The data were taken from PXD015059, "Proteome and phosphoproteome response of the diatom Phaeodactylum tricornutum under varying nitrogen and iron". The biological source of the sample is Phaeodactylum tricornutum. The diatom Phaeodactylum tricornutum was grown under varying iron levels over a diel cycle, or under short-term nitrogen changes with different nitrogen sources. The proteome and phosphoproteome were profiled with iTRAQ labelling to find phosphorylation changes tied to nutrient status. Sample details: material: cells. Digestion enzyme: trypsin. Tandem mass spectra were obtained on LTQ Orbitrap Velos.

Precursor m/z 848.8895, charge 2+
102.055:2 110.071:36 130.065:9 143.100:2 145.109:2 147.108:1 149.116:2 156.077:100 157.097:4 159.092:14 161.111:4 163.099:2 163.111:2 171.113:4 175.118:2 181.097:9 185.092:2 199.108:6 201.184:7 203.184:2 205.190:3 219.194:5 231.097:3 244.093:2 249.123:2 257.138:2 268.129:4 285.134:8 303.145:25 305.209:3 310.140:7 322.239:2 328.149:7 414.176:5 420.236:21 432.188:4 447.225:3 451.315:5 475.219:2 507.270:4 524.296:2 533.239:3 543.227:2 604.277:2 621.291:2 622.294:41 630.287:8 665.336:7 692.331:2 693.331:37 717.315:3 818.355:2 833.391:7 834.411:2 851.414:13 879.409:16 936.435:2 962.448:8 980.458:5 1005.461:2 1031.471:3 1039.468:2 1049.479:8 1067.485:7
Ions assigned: 156.077 is y1 +H, 303.145 is y2 +F, 432.188 is y3 +E, 533.239 is y4 +T, 630.287 is y5 +P, 717.315 is y6 +S, 818.355 is y7 +T, 420.236 is b1 +(+304.21)-D, 507.270 is b2 +S, 622.294 is b3 +D, 693.331 is b4 +A, 879.409 is b5 +W, 980.458 is b6 +T, 1067.485 is b7 +S, 285.134 is y2-H2O, 414.176 is y3-H2O, 604.277 is b3-H2O, 962.448 is b6-H2O, 1049.479 is b7-H2O, 665.336 is a4, 851.414 is a5, 157.097 is int SP-CO, 171.113 is int PT-CO, 181.097 is int PT-H2O, 185.092 is int SP, 199.108 is int PT, 231.097 is int TE, 310.140 is int PTE-H2O, 328.149 is int PTE, 475.219 is int PTEF, 102.055 is imm(E), 110.071 is imm(H), 159.092 is imm(W), 305.209 is cleaved tag
Matches: {"(+304.21)-DSDAWTSPTEFH": 0.99}
Mods: an iTRAQ 8-plex tag on the N-terminus; Calculated mass: 1695.7683 Da; Precursor mass error: -2.3 ppm; Explained intensity: 83%; Bonds covered: 11 of 11; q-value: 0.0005; Protein match: Carbamoyl phosphate synthase arginine-specific large chain (PHATRDRAFT_24195, B7GEG8); Residues: 1452-1463; Species: Phaeodactylum tricornutum; Observed mass: 1695.764 Da; Stretches of unproven order: none